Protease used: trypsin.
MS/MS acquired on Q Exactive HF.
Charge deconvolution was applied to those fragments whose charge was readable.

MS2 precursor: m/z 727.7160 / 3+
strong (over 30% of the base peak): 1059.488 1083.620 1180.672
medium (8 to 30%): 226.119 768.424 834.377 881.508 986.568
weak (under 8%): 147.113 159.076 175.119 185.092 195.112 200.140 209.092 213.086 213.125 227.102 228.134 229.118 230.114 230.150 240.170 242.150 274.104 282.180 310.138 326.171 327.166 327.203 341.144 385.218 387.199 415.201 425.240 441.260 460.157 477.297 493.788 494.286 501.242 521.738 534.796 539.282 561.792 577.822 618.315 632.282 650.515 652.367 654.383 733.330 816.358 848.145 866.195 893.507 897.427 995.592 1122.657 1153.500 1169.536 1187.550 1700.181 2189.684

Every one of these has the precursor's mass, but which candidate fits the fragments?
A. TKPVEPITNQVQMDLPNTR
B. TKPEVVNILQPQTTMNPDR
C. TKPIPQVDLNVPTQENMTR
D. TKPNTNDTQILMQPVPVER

Answer: B
b and y ion matches: 4 for A, 15 for B, 3 for C and 4 for D.

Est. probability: 99%
Assigned peaks: [(1059.488, "y9"), (834.377, "y7"), (881.508, "b8"), (768.424, "b7"), (226.119, "internal-QP"), (1122.657, "b10"), (175.119, "y1"), (185.092, "internal-PD-28"), (733.330, "y6"), (387.199, "y3"), (1169.536, "y10-18"), (521.738, "y9-17^2+"), (632.282, "y5"), (230.150, "b2"), (327.166, "internal-PQT"), (1187.550, "y10"), (652.367, "internal-PEVVNI"), (227.102, "internal-PE"), (425.240, "internal-PEVV"), (326.171, "internal-PEV"), (539.282, "internal-PEVVN"), (213.086, "internal-PD"), (501.242, "y4"), (228.134, "internal-NI"), (327.203, "b3"), (654.383, "b6"), (200.140, "internal-NI-28"), (209.092, "internal-PE-18"), (229.118, "internal-EV"), (441.260, "b8^2+"), (213.125, "b2-17"), (242.150, "internal-LQ"), (230.114, "internal-QT")]